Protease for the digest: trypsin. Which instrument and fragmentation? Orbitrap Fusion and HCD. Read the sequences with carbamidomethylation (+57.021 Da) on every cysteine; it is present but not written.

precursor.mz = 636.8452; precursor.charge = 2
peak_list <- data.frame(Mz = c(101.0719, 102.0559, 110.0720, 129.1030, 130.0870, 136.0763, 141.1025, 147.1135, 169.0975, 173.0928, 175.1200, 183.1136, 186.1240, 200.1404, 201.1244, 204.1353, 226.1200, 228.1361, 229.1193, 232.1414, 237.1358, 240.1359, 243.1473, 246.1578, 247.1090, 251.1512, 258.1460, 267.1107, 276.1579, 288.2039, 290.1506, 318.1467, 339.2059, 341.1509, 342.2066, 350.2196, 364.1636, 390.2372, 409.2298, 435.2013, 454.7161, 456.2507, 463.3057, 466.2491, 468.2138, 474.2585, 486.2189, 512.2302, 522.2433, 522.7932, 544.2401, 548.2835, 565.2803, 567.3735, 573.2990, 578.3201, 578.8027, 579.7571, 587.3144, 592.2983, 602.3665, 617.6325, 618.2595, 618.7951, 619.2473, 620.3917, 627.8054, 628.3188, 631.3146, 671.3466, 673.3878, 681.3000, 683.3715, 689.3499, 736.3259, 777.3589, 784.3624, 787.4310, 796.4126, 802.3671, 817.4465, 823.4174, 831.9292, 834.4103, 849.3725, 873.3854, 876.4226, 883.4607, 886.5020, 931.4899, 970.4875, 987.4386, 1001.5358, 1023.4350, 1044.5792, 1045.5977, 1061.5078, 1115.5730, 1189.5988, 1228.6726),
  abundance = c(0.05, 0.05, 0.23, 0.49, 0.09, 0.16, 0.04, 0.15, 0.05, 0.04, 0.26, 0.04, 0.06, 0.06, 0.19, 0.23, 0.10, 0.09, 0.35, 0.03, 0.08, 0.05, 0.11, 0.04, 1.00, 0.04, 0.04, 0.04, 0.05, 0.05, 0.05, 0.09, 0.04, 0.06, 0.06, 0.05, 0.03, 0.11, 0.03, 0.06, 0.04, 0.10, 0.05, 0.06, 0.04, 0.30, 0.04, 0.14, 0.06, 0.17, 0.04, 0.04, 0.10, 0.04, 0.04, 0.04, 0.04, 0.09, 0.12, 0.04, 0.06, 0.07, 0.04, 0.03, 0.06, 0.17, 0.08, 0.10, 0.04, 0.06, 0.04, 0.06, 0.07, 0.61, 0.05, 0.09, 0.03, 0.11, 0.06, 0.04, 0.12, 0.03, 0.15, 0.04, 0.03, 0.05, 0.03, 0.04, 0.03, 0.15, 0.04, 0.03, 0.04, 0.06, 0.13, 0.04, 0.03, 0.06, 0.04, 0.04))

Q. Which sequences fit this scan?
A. VELNKPSDSVGK, probability 99%

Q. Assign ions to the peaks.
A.
| m/z | ion |
|---|---|
| 689.3499 | y7 |
| 129.1030 | y1-H2O |
| 229.1193 | b2 |
| 204.1353 | y2 |
| 201.1244 | a2 |
| 522.7932 | y10 2+ |
| 147.1135 | y1 |
| 931.4899 | y9 |
| 1044.5792 | y10 |
| 587.3144 | y11 2+ |
| 817.4465 | y8 |
| 390.2372 | y4 |
| 456.2507 | b4 |
| 130.0870 | y1-NH3 |
| 186.1240 | y2-H2O |
| 671.3466 | y7-H2O |
| 466.2491 | y9 2+ |
| 342.2066 | b3 |
| 102.0559 | imm E |
| 592.2983 | y6 |
| 970.4875 | b9 |
| 883.4607 | b8 |
| 578.8027 | y11-NH3 2+ |
| 409.2298 | y8 2+ |

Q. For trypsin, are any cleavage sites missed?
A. None were missed.

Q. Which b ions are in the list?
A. b2, b3, b4, b8 and b9.